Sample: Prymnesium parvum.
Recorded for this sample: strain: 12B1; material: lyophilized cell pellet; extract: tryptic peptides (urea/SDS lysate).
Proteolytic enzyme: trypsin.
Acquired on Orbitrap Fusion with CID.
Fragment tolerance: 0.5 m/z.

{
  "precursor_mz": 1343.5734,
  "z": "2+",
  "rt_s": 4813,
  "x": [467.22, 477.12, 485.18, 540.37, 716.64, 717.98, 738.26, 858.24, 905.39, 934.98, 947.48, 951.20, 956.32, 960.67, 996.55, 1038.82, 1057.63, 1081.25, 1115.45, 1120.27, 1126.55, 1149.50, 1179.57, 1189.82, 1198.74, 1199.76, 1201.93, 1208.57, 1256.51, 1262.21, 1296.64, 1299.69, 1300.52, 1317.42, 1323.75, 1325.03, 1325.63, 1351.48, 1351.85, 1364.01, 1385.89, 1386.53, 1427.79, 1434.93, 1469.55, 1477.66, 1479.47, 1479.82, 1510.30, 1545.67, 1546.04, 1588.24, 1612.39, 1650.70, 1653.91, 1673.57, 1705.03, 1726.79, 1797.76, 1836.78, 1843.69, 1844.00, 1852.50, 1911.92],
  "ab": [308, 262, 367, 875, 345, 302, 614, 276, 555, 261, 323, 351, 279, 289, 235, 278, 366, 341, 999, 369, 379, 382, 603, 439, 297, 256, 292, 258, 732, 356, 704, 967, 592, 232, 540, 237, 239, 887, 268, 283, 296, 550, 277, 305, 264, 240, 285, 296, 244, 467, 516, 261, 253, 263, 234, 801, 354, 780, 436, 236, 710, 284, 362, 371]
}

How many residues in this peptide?
Residue count: 25.

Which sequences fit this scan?
AADAQC[Carbamidomethyl]GTNASC[Carbamidomethyl]KPIQGLGIC[Carbamidomethyl]TYDD (confident, 99%)

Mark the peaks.
1115.45 (y20++); 1351.48 (y12); 1673.57 (b16); 1726.79 (y15); 1843.69 (b18); 1179.57 (y21++); 1545.67 (b15); 1797.76 (y16); 1911.92 (y17); 951.20 (b19++); 1479.82 (y13); 956.32 (y8); 1317.42 (b13-H2O)